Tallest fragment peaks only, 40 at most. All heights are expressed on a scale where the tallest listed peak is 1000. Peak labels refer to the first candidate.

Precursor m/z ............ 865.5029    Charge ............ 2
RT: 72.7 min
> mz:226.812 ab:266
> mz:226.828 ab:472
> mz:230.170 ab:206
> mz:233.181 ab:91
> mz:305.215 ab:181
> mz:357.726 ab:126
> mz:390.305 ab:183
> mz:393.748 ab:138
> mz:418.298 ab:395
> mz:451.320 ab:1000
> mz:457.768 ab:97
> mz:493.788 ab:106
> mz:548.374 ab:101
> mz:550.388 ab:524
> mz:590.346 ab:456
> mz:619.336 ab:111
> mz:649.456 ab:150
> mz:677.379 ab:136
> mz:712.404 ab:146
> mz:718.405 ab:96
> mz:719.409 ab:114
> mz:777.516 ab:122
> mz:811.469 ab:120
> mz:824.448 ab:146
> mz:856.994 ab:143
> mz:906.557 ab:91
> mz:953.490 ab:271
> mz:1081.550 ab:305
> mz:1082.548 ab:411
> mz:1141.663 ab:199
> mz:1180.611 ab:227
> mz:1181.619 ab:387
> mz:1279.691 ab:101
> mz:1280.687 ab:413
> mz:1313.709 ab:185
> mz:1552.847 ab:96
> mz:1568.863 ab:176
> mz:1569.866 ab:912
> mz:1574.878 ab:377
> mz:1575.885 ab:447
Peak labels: 451.320 [y1 +K[TMTpro]], 550.388 [y2 +V], 649.456 [y3 +V], 777.516 [y4 +Q], 906.557 [y5 +E], 418.298 [b1 +[TMTpro]-L], 590.346 [b3 +GD], 677.379 [b4 +S], 824.448 [b5 +F], 953.490 [b6 +E], 1081.550 [b7 +Q], 1180.611 [b8 +V], 1279.691 [b9 +V], 619.336 [y8-H2O 2+], 390.305 [a1], 856.994 [precursor-NH3 2+], 305.215 [cleaved tag], 1082.548 [b7 isotope]
Rank 1: [TMTpro]-LGDSFEQVVK[TMTpro] - firm
PTMs: a TMTpro tag on the N-terminus and a TMTpro tag on K10
Precursor error: +0.3 ppm
Explained intensity: 48%
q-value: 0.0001
Protein match: Polysialic acid capsule expression protein (kpsF, Q6MPN9)
Position in protein: 26-35
Order not shown by the fragments: G2-D3

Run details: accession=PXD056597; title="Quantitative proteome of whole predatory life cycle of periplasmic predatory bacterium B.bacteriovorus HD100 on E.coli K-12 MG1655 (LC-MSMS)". The biological source of the sample is Bdellovibrio bacteriovorus HD100. Sample details: strain: HD100 and K-12 MG1655; material: cell pellet; genotype: wild type; medium: Ca/HEPES buffer. Peptides were generated by digestion with trypsin. What were the spectra measured on? Orbitrap Fusion Lumos.